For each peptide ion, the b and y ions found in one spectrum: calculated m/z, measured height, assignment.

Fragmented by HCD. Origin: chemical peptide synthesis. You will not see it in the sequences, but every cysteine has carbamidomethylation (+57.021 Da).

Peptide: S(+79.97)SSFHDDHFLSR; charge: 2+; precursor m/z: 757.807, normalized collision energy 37
659.362	100% <y5>
889.416	95% <y7>
513.741	62% <y8++>
774.389	50% <y6>
1026.475	42% <y8>
175.119	31% <y1>
522.303	27% <y4>
375.235	21% <y3>
262.151	20% <y2>
587.275	14% <y9++>
1173.544	10% <y9>
674.307	5% <y11++>
255.038	3% <b2>
630.791	3% <y10++>

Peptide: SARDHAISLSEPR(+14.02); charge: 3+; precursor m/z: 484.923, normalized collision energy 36
286.187	100% <y2>
702.378	93% <y6>
284.135	92% <b5++>
319.654	73% <b6++>
567.263	68% <b5>
638.300	62% <b6>
502.262	45% <y4>
615.346	24% <y5>
430.204	19% <b4>
815.462	18% <y7>
189.135	15% <y1>
419.712	12% <b8++>
376.196	9% <b7++>
415.230	4% <y3>
751.385	4% <b7>
315.178	3% <b3>
838.417	3% <b8>
886.499	3% <y8>
158.092	2% <b3++>
159.076	2% <b2>

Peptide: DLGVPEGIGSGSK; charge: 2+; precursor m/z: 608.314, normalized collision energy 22
831.421	100% <y9>
385.208	33% <b4>
286.140	32% <b3>
416.214	12% <y9++>
987.511	7% <y11>
229.118	6% <b2>
435.220	1% <y5>
465.748	1% <y10++>
605.325	1% <y7>

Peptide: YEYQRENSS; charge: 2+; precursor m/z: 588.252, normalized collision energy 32
883.390	100% <y7>
293.113	36% <b2>
1012.433	25% <y8>
720.327	24% <y6>
592.269	14% <y5>
983.422	9% <b7>
193.082	7% <y2>
869.379	4% <b6>
106.050	3% <y1>
740.336	3% <b5>
456.177	2% <b3>

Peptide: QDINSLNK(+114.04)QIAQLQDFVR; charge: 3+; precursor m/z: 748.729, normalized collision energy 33
976.521	100% <y8>
777.425	45% <y6>
905.484	44% <y7>
1089.605	37% <y9>
664.341	35% <y5>
244.093	20% <b2>
1217.664	18% <y10>
421.256	17% <y3>
536.283	15% <y4>
357.177	13% <b3>
175.119	10% <y1>
730.404	6% <y11++>
887.484	6% <y14++>
787.426	5% <y12++>
274.187	4% <y2>
671.336	4% <b6>
785.379	4% <b7>
389.216	3% <y6++>
471.220	3% <b4>
944.505	3% <y15++>
1027.517	3% <b8>
1573.844	3% <y12>
514.262	2% <b8++>
558.252	2% <b5>
1459.802	2% <y11>
578.291	1% <b9++>
1001.047	1% <y16++>
1058.561	1% <y17++>
1155.575	1% <b9>
1268.659	1% <b10>

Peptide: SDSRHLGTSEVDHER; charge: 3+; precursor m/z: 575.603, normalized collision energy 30
556.247	100% <y4>
441.220	89% <y3>
655.316	89% <y5>
871.390	74% <y7>
583.258	69% <b5>
535.747	66% <b10++>
1029.460	57% <y9>
377.186	49% <b7++>
436.199	40% <y7++>
427.709	37% <b8++>
784.358	34% <y6>
175.119	29% <y1>
348.675	29% <b6++>
972.438	29% <y8>
585.281	26% <b11++>
1070.486	26% <b10>
328.162	23% <y5++>
642.794	23% <b12++>
292.133	20% <b5++>
571.775	20% <y10++>

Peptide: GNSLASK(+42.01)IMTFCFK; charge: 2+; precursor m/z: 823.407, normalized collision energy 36
833.368	100% <y6>
454.212	97% <y3>
259.104	87% <b3>
702.328	80% <y5>
946.453	70% <y7>
601.280	65% <y4>
172.072	60% <b2>
1203.590	47% <y9>
294.181	42% <y2>
1274.627	42% <y10>
1116.558	21% <y8>
147.113	20% <y1>
1387.711	4% <y11>
443.225	3% <b5>

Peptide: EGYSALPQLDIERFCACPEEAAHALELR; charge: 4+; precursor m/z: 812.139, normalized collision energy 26
875.756	100% <y22+++>
913.451	15% <y23+++>
966.141	7% <y25+++>
618.323	6% <y11++>
621.288	6% <b6>
937.130	6% <y24+++>
1200.575	6% <y20++>
288.203	4% <y2>
508.204	4% <b5>
1235.638	4% <y11>
187.071	3% <b2>
350.135	3% <b3>
738.426	3% <y6>
763.025	3% <y19+++>
843.406	3% <y21+++>
880.500	3% <y8>
1144.033	3% <y19++>
1313.131	3% <y22++>
601.367	1% <y5>
698.338	1% <y12++>
809.463	1% <y7>

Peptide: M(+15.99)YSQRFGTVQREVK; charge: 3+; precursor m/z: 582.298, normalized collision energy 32
717.894	100% <y12++>
799.426	35% <y13++>
246.181	15% <y2>
674.378	15% <y11++>
750.357	15% <b12++>
147.113	13% <y1>
659.383	10% <y5>
311.106	9% <b2>
610.349	6% <y10++>
758.452	5% <y6>
859.500	3% <y7>
916.521	3% <y8>
379.730	2% <y6++>
398.138	2% <b3>
430.253	2% <y7++>
685.835	2% <b11++>
494.221	1% <b8++>
532.298	1% <y9++>
987.435	1% <b8>
1063.589	1% <y9>

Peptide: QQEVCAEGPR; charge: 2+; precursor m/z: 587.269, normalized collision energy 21
689.304	100% <y6>
329.193	39% <y3>
529.273	35% <y5>
917.415	29% <y8>
788.372	26% <y7>
458.236	19% <y4>
257.124	13% <b2>
272.172	6% <y2>
386.167	6% <b3>
394.690	6% <y7++>
459.211	6% <y8++>
485.235	6% <b4>

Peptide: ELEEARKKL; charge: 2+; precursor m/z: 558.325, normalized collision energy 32
873.515	100% <y7>
492.777	64% <b8++>
744.473	35% <y6>
856.452	29% <b7>
437.261	23% <y7++>
615.430	20% <y5>
986.599	20% <y8>
260.197	17% <y2>
493.803	16% <y8++>
243.134	13% <b2>